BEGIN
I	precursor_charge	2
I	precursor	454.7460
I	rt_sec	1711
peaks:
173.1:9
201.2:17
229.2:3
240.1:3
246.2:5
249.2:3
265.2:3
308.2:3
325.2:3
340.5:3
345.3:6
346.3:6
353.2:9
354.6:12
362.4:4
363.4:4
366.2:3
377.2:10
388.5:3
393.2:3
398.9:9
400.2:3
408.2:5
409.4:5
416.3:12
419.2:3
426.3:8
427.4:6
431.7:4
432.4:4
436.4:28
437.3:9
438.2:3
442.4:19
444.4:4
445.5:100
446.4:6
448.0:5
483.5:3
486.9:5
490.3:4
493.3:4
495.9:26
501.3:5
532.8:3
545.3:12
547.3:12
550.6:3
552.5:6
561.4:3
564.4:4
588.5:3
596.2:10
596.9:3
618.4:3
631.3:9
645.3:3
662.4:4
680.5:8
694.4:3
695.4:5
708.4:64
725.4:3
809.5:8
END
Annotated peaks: 445.5 -> parent-H2O++, 708.4 -> y6+, 201.2 -> b2+, 416.3 -> y4+, 545.3 -> y5+, 173.1 -> a2+, 809.5 -> y7+, 345.3 -> y3+, 246.2 -> y2+, 564.4 -> b5+, 493.3 -> b4+, 229.2 -> y2-NH3+
Putative IDs:
1) VTYEAVAR (99%)
Mods: none
Theoretical neutral mass: 907.4763 Da
Mass error: +1.2 ppm
Share of listed intensity explained: 44%
Bonds covered: 6 of 7
Precursor neutral mass: 907.477 Da

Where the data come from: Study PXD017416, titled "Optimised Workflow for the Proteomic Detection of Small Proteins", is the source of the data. The sample was obtained from Bacillus subtilis subsp. subtilis str. 168. Conditions of this sample: strain: 168 trp+; material: cells; extract: trypsin digest; method: LTQ Orbitrap Elite, CID. The sample was digested using trypsin. Frag. method: CID. The fragment scans are low resolution (about ±0.5 m/z).